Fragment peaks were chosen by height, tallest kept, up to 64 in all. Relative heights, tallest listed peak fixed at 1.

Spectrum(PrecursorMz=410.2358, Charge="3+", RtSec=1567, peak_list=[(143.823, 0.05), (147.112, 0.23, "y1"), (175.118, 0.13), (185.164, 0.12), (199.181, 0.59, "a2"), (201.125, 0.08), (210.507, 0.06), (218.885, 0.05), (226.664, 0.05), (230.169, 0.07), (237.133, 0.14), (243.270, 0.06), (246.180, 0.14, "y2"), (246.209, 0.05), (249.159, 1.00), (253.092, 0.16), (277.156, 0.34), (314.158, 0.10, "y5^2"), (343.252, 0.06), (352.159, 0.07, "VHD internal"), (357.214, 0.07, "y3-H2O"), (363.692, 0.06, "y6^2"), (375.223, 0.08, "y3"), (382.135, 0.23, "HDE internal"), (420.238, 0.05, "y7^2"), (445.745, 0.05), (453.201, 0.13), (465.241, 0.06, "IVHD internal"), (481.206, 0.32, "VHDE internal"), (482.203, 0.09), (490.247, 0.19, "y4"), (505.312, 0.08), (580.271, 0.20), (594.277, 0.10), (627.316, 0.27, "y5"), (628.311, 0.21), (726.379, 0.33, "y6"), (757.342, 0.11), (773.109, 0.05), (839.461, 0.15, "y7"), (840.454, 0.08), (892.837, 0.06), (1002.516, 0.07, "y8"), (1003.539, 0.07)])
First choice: IIYIVHDEVK
Certainty: very high
Calculated monoisotopic mass: 1227.6863 Da
Share of listed intensity explained: 45%
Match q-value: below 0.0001
Protein: Proteasome subunit alpha type-3 (PSMA3, P25788)
Order taken from the database: none

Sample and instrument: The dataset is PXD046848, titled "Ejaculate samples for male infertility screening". The material is from Homo sapiens. Recorded for this sample: material: spermatozoa; clinical group: healthy normozoospermic fertile. Enzyme: trypsin. The mass spectrometer was Q Exactive HF.